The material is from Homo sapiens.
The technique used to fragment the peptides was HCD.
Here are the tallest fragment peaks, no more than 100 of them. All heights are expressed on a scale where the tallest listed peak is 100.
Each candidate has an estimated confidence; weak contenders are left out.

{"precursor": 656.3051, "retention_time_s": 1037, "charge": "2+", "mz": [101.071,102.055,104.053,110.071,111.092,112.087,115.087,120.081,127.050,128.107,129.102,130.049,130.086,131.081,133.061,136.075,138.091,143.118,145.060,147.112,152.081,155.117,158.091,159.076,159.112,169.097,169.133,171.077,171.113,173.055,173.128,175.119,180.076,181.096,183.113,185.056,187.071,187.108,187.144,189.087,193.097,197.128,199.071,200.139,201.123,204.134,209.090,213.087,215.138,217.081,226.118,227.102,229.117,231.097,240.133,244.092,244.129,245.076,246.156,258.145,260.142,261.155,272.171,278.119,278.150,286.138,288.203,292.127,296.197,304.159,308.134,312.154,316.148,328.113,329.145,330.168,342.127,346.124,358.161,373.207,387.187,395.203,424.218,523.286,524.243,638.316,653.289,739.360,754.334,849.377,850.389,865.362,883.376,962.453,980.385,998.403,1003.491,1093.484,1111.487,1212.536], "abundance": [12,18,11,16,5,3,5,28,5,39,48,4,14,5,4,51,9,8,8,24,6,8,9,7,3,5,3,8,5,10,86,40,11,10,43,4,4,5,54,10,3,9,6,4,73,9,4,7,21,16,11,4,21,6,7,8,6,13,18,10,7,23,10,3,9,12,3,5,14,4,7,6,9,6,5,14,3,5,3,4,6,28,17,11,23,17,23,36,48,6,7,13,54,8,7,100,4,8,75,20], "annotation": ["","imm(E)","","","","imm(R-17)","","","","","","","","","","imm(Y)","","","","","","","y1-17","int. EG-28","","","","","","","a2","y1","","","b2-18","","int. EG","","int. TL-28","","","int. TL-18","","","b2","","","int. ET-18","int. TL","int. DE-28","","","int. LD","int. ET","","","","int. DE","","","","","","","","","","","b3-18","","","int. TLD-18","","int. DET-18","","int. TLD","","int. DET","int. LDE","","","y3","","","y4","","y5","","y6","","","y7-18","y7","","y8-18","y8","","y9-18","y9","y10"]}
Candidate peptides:
- VTLDETEEGYR (0.99)
PTMs: none | Mass error: -2.6 ppm | Intensity explained: 59% | Cleavages seen: 9 of 10 | Species: Homo sapiens